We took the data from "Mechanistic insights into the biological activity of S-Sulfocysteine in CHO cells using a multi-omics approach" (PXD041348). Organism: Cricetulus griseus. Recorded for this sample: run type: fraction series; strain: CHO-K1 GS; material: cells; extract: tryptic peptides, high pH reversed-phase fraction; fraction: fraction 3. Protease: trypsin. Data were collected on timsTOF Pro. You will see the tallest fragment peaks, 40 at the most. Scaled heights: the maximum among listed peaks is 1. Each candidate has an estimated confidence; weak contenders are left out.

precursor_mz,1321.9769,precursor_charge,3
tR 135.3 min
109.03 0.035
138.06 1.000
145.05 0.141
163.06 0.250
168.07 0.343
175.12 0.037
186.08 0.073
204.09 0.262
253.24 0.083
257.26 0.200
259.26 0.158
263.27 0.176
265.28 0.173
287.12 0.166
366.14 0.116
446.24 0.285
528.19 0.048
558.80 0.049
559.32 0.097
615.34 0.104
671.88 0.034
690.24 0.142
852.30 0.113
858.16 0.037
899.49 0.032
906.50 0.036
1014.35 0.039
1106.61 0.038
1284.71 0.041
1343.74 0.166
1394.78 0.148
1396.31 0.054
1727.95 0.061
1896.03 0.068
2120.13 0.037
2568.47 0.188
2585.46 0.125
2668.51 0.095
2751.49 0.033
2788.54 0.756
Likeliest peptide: none found
Observed mass: 3962.909 Da